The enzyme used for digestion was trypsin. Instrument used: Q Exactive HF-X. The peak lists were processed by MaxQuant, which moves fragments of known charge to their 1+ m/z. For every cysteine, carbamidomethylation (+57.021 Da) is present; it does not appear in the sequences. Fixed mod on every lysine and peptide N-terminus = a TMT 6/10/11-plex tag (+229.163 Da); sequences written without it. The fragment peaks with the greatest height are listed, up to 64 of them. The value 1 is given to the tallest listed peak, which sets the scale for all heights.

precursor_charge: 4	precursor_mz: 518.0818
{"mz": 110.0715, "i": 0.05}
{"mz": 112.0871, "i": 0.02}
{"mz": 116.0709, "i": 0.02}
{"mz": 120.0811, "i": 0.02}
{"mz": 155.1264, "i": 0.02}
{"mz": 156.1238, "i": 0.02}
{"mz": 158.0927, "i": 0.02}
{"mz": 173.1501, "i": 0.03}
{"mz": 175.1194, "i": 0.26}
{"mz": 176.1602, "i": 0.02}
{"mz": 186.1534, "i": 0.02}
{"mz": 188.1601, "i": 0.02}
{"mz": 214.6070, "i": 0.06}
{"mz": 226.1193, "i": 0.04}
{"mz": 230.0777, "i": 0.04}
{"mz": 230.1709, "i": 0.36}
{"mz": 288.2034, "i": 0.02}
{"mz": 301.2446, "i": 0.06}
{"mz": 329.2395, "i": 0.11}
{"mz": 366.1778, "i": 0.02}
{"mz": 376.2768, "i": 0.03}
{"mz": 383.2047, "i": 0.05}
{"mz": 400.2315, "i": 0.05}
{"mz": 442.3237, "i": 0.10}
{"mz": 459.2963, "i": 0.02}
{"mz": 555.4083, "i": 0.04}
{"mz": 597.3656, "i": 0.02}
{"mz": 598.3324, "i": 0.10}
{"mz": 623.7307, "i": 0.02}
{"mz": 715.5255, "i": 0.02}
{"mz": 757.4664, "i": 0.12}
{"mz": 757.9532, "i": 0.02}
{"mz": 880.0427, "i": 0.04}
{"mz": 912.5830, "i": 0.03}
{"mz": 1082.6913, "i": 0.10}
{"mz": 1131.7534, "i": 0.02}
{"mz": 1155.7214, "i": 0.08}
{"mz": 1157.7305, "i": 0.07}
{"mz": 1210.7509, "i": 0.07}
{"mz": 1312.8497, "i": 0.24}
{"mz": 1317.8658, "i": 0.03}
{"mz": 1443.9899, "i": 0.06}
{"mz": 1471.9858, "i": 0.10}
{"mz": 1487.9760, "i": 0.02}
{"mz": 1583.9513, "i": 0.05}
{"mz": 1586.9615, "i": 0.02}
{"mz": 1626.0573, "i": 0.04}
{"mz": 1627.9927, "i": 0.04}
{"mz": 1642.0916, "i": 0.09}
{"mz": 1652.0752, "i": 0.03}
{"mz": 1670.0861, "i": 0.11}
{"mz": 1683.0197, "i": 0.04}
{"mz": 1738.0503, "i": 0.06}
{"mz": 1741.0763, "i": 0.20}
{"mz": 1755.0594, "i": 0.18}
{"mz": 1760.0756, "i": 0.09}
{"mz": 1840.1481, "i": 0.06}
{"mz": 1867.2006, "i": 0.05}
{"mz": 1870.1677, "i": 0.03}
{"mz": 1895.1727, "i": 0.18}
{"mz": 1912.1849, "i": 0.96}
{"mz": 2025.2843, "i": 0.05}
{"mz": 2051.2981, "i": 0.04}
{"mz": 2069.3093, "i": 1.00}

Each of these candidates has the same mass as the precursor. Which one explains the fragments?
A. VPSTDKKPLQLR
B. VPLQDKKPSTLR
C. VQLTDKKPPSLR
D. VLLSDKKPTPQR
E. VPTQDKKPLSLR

Answer: D

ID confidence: secure, 99%
Fragment ions:
175.1194	y1 +R
400.2315	y3 +PQ
598.3324	y5 +PT
1312.8497	y7 +KK
757.9532	y9 2+ +SD
1627.9927	y10 +L
1741.0763	y11 +L
329.2395	b1 +V
442.3237	b2 +L
555.4083	b3 +L
757.4664	b5 +SD
1471.9858	b7 +KK
1670.0861	b9 +PT
158.0927	y1-NH3
383.2047	y3-NH3
1652.0752	b9-H2O
301.2446	a1
1443.9899	a7
1642.0916	a9
2069.3093	prec
112.0871	immonium R-NH3
230.1709	intact tag